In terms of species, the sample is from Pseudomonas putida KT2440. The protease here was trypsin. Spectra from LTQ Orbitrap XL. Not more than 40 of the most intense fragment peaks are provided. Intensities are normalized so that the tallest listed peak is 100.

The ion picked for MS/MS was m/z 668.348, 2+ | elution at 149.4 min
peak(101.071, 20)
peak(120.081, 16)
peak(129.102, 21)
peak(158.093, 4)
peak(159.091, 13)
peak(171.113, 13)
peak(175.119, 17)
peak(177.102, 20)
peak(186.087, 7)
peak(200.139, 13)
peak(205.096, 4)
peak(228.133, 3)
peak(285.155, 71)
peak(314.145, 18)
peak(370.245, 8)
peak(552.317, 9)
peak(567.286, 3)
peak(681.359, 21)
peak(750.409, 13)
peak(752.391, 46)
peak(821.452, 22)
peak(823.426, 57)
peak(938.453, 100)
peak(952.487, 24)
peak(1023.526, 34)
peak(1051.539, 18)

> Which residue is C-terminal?
R, arginine.

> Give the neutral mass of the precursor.
That works out to 1334.681 Da: (m/z − 1.00728) × 2.

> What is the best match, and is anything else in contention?
LGNLDAAETYLR [almost certain, 99%]

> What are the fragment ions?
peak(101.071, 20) ?
peak(120.081, 16) ?
peak(129.102, 21) ?
peak(158.093, 4) y1-NH3+
peak(159.091, 13) ?
peak(171.113, 13) b2+
peak(175.119, 17) y1+
peak(177.102, 20) ?
peak(186.087, 7) ?
peak(200.139, 13) int NL-CO
peak(205.096, 4) ?
peak(228.133, 3) int NL
peak(285.155, 71) b3+
peak(314.145, 18) ?
peak(370.245, 8) ?
peak(552.317, 9) y4+
peak(567.286, 3) ?
peak(681.359, 21) y5+
peak(750.409, 13) ?
peak(752.391, 46) y6+
peak(821.452, 22) ?
peak(823.426, 57) y7+
peak(938.453, 100) y8+
peak(952.487, 24) ?
peak(1023.526, 34) ?
peak(1051.539, 18) y9+

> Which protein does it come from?
Conserved hypothetical TPR repeat protein (PP_0725, Q88PX3), residues 504 to 515.

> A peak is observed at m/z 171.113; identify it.
The peak at m/z 171.113 is the ion b2+, which here means the first 2 residues (LG), charge 1+.